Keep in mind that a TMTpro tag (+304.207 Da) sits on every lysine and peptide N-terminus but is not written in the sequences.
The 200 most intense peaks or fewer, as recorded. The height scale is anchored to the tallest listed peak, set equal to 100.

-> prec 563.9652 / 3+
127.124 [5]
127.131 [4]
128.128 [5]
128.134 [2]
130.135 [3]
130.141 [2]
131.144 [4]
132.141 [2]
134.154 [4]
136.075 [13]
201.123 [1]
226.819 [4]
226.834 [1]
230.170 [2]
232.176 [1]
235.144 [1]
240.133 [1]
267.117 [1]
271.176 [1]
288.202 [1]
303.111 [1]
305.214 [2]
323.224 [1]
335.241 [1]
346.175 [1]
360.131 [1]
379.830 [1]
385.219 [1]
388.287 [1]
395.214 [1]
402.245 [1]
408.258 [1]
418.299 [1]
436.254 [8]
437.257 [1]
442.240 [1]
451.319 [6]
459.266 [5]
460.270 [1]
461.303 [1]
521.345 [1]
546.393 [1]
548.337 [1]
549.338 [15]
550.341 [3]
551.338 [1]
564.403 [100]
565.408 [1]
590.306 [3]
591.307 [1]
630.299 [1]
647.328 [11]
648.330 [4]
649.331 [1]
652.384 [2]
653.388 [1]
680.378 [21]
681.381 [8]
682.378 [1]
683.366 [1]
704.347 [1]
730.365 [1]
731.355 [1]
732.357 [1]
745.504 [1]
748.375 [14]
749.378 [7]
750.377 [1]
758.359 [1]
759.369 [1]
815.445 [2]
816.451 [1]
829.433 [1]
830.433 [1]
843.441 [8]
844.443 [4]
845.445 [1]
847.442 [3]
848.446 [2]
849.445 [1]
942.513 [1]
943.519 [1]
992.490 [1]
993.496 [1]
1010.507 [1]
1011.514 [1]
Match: MLMYVTGMGNIR, very strong
Mods: only the fixed ones
Formula: C67[13C]7H125N17[15N]2O19S3
Mass error: +0.1 ppm
Matched intensity: 60%
Bonds covered: 10 of 11
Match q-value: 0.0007
Peak labels: 680.378: b3; 549.338: b2; 748.375: y7; 136.075: Y immonium; 647.328: y6; 843.441: b4; 436.254: b1; 681.381: b3 M+1; 749.378: y7 M+1; 459.266: y4; 128.128: tag reporter; 127.124: tag reporter; 127.131: tag reporter; 134.154: tag reporter; 844.443: b4 M+1; 648.330: y6 M+1; 131.144: tag reporter; 550.341: b2 M+1; 590.306: y5; 847.442: y8; 130.135: tag reporter; 815.445: a4; 305.214: intact tag; 128.134: tag reporter; 652.384: a3; 132.141: tag reporter; 130.141: tag reporter; 848.446: y8 M+1; 408.258: a1; 682.378: b3 M+2; 271.176: y2-17; 816.451: a4 M+1; 591.307: y5 M+1; 460.270: y4 M+1; 521.345: a2; 437.257: b1 M+1; 750.377: y7 M+2; 1010.507: y9; 845.445: p^2+; 942.513: b5; 649.331: y6 M+2; 442.240: y4-17; 201.123: int(VT); 731.355: y7-17; 385.219: y3-17; 402.245: y3; 653.388: a3 M+1; 1011.514: y9 M+1; 730.365: y7-18; 829.433: y8-18; 288.202: y2; 630.299: y6-17; 943.519: b5 M+1; 303.111: int(MGN); 732.357: y7-17 M+1; 849.445: y8 M+2; 360.131: int(GMGN); 992.490: y9-18

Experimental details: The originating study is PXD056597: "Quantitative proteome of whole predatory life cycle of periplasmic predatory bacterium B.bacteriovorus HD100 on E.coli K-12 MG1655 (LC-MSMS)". Taxonomy: Bdellovibrio bacteriovorus HD100. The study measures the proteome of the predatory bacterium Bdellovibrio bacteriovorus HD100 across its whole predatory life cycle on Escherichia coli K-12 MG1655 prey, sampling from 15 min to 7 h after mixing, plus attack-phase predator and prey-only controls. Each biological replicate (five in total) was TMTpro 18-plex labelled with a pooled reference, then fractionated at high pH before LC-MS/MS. Recorded for this sample: strain: HD100 and K-12 MG1655; material: cell pellet; genotype: wild type; medium: Ca/HEPES buffer. Proteins were subjected to digestion with trypsin. These spectra were measured on Orbitrap Fusion Lumos.